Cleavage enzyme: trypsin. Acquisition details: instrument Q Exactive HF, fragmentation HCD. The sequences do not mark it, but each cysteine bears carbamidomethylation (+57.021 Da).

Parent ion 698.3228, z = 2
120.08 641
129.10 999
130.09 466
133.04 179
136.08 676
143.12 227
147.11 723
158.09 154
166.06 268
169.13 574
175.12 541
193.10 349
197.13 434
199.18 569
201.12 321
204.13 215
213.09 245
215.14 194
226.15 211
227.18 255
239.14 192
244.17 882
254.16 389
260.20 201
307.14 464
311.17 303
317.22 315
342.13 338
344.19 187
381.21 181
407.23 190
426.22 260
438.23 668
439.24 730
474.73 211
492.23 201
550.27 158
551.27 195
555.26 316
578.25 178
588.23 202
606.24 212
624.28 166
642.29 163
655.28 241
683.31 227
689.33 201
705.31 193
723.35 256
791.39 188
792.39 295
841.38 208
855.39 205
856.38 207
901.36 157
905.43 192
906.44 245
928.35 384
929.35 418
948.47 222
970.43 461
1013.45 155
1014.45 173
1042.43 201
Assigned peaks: 147.11 = y1; 307.14 = y2; 492.23 = y4; 655.28 = y5; 841.38 = y7; 970.43 = y8; 426.22 = b3; 555.26 = b4; 642.29 = b5; 129.10 = y1-H2O; 130.09 = y1-NH3; 624.28 = b5-H2O; 723.35 = b6-H2O; 689.33 = prec-H2O++; 120.08 = imm(F); 133.04 = imm(C(cam)); 136.08 = imm(Y)
Shortlist:
  [+27.9949]-IFHESVYGQCK (85%)
PTMs: formylation on the N-terminus | Precursor error: +1.5 ppm | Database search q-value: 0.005 | Measured neutral mass: 1394.631 Da | Residues the ladder does not order: I1-H3, G8-Q9